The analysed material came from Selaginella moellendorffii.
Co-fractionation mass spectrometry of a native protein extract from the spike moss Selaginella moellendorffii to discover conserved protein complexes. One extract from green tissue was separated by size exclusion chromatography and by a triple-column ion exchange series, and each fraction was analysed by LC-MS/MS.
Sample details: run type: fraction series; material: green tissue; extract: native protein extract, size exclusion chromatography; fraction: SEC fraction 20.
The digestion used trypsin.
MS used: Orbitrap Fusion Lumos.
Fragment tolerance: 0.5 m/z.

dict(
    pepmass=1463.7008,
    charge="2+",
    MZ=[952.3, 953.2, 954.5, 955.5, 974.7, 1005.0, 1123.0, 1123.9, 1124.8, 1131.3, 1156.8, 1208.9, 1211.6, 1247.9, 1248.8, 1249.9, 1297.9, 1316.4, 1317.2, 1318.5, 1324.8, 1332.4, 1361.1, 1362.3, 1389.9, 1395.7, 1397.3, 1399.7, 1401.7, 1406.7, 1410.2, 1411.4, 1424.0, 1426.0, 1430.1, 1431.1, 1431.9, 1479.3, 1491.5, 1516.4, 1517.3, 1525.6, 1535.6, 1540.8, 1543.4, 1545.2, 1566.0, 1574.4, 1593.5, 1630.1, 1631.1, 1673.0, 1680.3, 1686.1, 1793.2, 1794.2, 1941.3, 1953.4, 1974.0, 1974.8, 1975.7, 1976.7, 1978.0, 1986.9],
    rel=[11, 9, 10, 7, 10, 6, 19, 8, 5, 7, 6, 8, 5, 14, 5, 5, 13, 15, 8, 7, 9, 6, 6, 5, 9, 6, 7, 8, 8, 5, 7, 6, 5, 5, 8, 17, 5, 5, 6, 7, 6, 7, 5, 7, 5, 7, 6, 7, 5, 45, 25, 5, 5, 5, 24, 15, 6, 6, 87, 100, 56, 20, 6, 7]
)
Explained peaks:
y9 974.7
y12 1247.9
y12 isotope 1248.8
b12 1297.9
y13 1361.1
y16 1630.1
y16 isotope 1631.1
b16 1680.3
y17 1793.2
y17 isotope 1794.2
b19 1953.4
Candidate sequences:
  AMALMGAEVLFYPTAIGSEPQDSGLDSR (0.90)
Precursor error: -0.6 ppm | Explained intensity: 21% | Bonds covered: 5 of 27 | Order not shown by the fragments: A1-F11, P13-A15, G17-E19, P20-R28